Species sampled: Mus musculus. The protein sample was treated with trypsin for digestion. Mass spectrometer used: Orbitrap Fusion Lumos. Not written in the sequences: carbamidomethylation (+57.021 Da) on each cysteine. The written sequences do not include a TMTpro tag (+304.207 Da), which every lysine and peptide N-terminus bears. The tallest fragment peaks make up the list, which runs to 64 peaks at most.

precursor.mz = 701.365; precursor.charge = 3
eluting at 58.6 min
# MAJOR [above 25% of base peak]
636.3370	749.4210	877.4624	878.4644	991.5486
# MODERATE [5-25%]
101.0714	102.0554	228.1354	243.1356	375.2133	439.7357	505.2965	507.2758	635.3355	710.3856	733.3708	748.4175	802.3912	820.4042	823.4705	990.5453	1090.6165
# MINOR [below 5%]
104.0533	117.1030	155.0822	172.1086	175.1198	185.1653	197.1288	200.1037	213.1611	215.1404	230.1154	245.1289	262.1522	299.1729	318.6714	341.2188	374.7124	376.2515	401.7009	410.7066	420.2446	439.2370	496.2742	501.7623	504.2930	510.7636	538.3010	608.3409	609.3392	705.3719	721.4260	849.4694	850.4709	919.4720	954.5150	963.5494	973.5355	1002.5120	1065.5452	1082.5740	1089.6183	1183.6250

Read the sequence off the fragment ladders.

The precursor has m/z 701.365 and charge 3+, which gives a neutral mass of 2101.073 Da.

y fragments, read from the C-terminus, starting with one water and one proton (19.018):
y1 175.1198: +156.1020 = R
y2 262.1522: +87.0324 = S
y4 538.3010: +276.1488 = a gap that could be L/I + Y
y5 609.3392: +71.0382 = A
y6 710.3856: +101.0464 = T
y7 823.4705: +113.0849 = L/I
y8 954.5150: +131.0445 = M
y9 1082.5740: +128.0590 = Q
y10 1183.6250: +101.0510 = T
Final y -> MH+: 918.46 = an unread stretch

Starting from a proton (1.007), the b series reads from the N-terminus:
b1 420.2446: +419.2373 = D with the terminal +304.21
b2 507.2758: +87.0312 = S
b4 733.3708: +226.0950 = a gap that could be E + P
b5 820.4042: +87.0334 = S
b6 919.4720: +99.0678 = V

The steps fix DS[226.0950]SVTQMLTA[276.1488]SR, where a mass stands for residues that they leave open. L = Leu or Ile.

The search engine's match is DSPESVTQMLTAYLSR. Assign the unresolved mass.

PE accounts for the 226.0950 gap (calc. 226.095).
YL accounts for the 276.1488 gap (calc. 276.147).
Calculated mass 2101.069 Da; observed 2101.073 Da.

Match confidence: confident
Fragment annotation: 101.0714 (imm. Q), 102.0554 (imm. E), 104.0533 (imm. M), 175.1198 (y1), 245.1289 (y2-NH3), 262.1522 (y2), 420.2446 (b1), 507.2758 (b2), 538.3010 (y4), 609.3392 (y5), 710.3856 (y6), 733.3708 (b4), 802.3912 (b5-H2O), 820.4042 (b5), 823.4705 (y7), 919.4720 (b6), 954.5150 (y8), 1002.5120 (b7-H2O), 1065.5452 (y9-NH3), 1082.5740 (y9), 1183.6250 (y10)